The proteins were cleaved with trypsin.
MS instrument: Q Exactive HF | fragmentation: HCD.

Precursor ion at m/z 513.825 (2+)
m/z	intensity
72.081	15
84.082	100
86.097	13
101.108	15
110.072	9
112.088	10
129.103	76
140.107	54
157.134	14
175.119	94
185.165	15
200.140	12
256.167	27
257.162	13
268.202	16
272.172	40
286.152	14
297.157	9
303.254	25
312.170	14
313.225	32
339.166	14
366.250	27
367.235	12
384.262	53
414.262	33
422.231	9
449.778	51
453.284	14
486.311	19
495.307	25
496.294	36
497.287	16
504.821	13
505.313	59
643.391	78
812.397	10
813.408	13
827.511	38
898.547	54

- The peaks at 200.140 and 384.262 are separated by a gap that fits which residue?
  A gap of 184.122 fits lysine (K) with propionylation, residue mass 184.121.

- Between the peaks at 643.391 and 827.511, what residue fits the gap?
  The residue mass of lysine (K) with propionylation is 184.121, which matches the gap of 184.120.

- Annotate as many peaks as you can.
  175.119 y1 +R; 643.391 y6; 827.511 y7 +K(prop); 414.262 y7 2+; 898.547 y8 +A; 449.778 y8 2+; 200.140 b2 +KA; 384.262 b3 +K(prop); 497.287 y5-H2O; 366.250 b3-H2O; 367.235 b3-NH3; 101.108 a1; 504.821 p-H2O 2+; 505.313 p-NH3 2+; 256.167 int(AK(prop)); 313.225 int(K(prop)K); 84.082 imm K-NH3; 112.088 imm R-NH3

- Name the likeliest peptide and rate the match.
  KAK(prop)KPAATR (confidence 90%)

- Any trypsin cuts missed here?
  The enzyme failed to cut after K1, giving a count of 1.

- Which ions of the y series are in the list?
  y1, y6, y7 and y8.